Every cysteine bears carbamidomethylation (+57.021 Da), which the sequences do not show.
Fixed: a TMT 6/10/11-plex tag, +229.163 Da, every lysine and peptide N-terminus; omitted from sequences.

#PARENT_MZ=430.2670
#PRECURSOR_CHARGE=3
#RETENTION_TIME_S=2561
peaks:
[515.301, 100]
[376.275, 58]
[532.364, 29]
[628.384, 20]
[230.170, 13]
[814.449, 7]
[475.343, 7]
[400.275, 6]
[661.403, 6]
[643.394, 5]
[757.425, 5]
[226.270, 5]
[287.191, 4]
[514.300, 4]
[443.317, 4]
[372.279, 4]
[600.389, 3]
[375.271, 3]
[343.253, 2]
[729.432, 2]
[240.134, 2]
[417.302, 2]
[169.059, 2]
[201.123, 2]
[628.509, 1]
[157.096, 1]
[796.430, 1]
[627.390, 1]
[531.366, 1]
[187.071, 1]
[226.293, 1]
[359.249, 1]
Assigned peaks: 376.275 [y1]; 475.343 [y2]; 532.364 [y3]; 661.403 [y4]; 287.191 [b1]; 400.275 [b2]; 515.301 [b3]; 628.384 [b4]; 757.425 [b5]; 814.449 [b6]; 359.249 [y1-NH3]; 643.394 [y4-H2O]; 796.430 [b6-H2O]; 372.279 [a2]; 600.389 [a4]; 729.432 [a5]; 157.096 [int GV]; 169.059 [int EG-H2O]; 187.071 [int EG]; 230.170 [tag ion]
Sequence: GLDIEGVK [very strong, 99%]
Chemical formula: C52[13C]8H103N11[15N]2O17
Theoretical neutral mass: 1287.7804 Da
Error: -1.0 ppm
Cleavages seen: 7 of 7
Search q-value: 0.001
Source protein: Probable ATP-dependent RNA helicase DDX27 (DDX27, Q96GQ7)
Protein positions: 495-502
Species: Homo sapiens
Observed mass: 1287.779 Da
Order not fixed by the main ion series: none

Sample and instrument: Sample: Homo sapiens. Conditions of this sample: strain: SaOS-2; material: osteosarcoma cells; tmt mix: MST4 overexpression and empty vector control, three replicates each. Proteolysis: trypsin. Fragment spectra were generated by HCD and measured on Orbitrap Fusion.